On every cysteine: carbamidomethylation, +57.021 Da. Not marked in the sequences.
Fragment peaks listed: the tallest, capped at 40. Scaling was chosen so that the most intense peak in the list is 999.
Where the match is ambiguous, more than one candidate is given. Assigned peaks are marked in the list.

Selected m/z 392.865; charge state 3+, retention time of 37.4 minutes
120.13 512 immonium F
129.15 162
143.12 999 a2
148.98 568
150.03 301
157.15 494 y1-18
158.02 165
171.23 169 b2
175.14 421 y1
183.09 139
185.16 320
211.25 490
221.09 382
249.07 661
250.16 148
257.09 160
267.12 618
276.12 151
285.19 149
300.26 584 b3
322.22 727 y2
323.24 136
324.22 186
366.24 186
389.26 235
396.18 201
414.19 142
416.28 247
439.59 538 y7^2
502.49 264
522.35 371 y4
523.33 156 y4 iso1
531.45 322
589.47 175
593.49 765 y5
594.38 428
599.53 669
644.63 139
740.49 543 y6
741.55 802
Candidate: AVEHFAAEFR [0.99]
PTMs: none | Theoretical neutral mass: 1175.5724 Da | Intensity explained: 42% | Bonds covered: 7 of 9 | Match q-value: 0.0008 | Protein match: 1-deoxy-D-xylulose 5-phosphate reductoisomerase (dxr, A0A2N9ASX5) | Location: 352-361 | Precursor neutral mass: 1175.573 Da | Residues whose order the peaks leave open: A1-V2, A7-E8

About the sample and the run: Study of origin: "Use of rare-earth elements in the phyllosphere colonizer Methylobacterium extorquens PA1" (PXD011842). Derived from Methylorubrum extorquens PA1. Sample conditions: strain: PA1; material: bacterial cells. The sample was digested using trypsin. Instrument: Orbitrap Fusion, HCD. MS2 resolution: low (0.5 m/z tolerance).